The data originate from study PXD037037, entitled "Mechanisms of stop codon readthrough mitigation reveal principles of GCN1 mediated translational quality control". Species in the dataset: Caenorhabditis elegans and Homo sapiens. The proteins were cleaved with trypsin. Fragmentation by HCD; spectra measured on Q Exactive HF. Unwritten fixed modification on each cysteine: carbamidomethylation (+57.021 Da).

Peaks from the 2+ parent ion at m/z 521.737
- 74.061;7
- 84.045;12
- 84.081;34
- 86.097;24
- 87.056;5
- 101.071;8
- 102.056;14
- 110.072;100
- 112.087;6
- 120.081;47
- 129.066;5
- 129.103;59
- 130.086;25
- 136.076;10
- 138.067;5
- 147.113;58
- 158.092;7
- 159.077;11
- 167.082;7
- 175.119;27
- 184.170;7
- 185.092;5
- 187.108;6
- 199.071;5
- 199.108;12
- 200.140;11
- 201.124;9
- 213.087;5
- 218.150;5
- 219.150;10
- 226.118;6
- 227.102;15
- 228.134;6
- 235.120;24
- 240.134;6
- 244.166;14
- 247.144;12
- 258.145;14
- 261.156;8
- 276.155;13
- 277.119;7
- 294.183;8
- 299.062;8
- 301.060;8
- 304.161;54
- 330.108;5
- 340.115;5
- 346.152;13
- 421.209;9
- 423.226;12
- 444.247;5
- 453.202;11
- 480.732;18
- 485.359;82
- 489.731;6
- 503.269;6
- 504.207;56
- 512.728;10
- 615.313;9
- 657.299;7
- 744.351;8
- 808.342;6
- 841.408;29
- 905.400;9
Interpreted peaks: 84.045 immonium E-18 | 86.097 immonium L/I | 102.056 immonium E | 110.072 immonium H | 112.087 immonium R-17 | 158.092 y1-17 | 175.119 y1 | 235.120 b2 | 304.161 y2 | 346.152 b3-18 | 421.209 y7-64^2+ | 453.202 y7^2+ | 489.731 prec-64^2+ | 512.728 prec-18^2+ | 615.313 y5-64 | 744.351 y6-64 | 808.342 y6 | 841.408 y7-64 | 905.400 y7
Putative peptide: HPEIM(ox)DER, probability 95%
Modified residues: oxidation on M5; Calculated mass: 1041.4549 Da; Matched intensity: 36%; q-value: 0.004; Source protein: NADH dehydrogenase [ubiquinone] 1 beta subcomplex subunit 10 (ndub-10, Q93831); Position in protein: 172-179; Stretches of unproven order: E3-D6